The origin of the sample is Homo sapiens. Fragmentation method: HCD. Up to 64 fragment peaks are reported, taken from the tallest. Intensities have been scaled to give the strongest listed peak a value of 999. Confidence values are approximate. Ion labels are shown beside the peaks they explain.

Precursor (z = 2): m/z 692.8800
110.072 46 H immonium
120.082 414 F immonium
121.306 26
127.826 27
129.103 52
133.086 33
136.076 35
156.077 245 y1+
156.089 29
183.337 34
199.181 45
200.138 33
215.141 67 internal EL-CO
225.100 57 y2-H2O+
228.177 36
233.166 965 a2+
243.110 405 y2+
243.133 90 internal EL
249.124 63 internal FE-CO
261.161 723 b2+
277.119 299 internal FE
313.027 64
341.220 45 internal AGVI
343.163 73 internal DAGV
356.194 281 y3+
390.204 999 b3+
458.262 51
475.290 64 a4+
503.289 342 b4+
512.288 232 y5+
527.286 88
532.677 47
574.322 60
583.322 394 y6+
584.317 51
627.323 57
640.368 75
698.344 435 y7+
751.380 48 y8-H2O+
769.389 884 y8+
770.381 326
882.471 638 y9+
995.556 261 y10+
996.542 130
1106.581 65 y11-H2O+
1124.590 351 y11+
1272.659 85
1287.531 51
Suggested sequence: IFELLADAGVISH
Confidence in the match: very strong, 99%
Other candidates: n/a
Precursor mass error: +4.1 ppm
Protein match: Protein furry homolog-like (FRYL, O94915)
Protein's organism: Homo sapiens
Order not fixed by the main ion series: I1-F2, G9-V10